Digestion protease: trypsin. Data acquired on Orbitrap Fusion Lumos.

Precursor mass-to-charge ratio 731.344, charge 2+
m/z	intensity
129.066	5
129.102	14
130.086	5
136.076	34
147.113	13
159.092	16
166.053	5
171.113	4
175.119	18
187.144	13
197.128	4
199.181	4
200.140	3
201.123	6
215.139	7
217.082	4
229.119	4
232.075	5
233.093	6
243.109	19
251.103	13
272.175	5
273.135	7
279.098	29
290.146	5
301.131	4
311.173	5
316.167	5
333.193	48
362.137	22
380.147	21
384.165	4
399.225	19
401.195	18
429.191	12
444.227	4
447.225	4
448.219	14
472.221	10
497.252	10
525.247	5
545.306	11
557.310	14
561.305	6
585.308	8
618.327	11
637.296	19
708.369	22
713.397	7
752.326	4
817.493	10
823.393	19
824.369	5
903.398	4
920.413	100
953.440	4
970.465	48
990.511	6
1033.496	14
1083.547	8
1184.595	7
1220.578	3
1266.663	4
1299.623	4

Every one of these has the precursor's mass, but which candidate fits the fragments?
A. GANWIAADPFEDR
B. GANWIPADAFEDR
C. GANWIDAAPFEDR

B
Per candidate, the matched b and y ions number 7 for A, 9 for B and 7 for C.

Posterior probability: 99%
Ions assigned: [(175.119, "y1 +R"), (290.146, "y2 +D"), (637.296, "y5 +AFE"), (752.326, "y6 +D"), (920.413, "y8 +PA"), (1033.496, "y9 +I"), (129.066, "b2 +GA"), (243.109, "b3 +N"), (429.191, "b4 +W"), (525.247, "b5-NH3"), (401.195, "a4"), (159.092, "W immonium")]